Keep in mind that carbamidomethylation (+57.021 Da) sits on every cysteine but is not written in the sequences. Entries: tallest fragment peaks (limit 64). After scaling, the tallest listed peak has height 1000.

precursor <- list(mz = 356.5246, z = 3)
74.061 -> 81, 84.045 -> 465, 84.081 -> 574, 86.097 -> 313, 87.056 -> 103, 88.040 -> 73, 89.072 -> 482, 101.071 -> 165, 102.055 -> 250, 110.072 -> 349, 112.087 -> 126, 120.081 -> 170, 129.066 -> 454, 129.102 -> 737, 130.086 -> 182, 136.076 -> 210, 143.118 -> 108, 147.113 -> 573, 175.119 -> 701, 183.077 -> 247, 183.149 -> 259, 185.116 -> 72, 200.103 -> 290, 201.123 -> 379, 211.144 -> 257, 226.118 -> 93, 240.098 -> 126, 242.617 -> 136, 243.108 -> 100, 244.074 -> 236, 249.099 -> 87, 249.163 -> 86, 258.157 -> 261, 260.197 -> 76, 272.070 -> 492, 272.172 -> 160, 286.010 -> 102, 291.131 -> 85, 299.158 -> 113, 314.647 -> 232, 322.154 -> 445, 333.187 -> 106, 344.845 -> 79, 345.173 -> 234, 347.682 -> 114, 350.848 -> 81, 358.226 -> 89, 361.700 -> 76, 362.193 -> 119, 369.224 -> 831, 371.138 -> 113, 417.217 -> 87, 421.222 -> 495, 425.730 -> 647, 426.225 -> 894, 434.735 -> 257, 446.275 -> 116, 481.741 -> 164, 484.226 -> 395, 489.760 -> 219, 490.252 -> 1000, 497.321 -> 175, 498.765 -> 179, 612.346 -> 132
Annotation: 175.119 y1+, 272.172 y2+, 369.224 y3+, 185.116 y3++, 497.321 y4+, 249.163 y4++, 612.346 y5+, 434.735 y7++, 498.765 y8++, 200.103 b2+, 361.700 y6-H2O++, 362.193 y6-NH3++, 425.730 y7-H2O++, 426.225 y7-NH3++, 489.760 y8-H2O++, 490.252 y8-NH3++, 183.077 b2-NH3+, 350.848 prec-NH3+++, 84.045 imm. Q-NH3, 84.081 imm. K-NH3, 88.040 imm. D, 101.071 imm. Q, 112.087 imm. R-NH3
Candidate sequences:
1. AQQQDKPPR (confidence 0.99)
Mods: none; Chemical formula: C44H74N16O15; Calculated mass: 1066.5520 Da; Precursor error: +0.0 ppm; Matched intensity: 44%; Source protein: Protein PRRC2A (PRRC2A, P48634); Residues: 1248-1256; Species: Homo sapiens; Order not shown by the fragments: none

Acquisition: The sample under study is from Homo sapiens. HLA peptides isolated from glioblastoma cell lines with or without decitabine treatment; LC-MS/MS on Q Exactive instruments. Fragment ions were generated by HCD.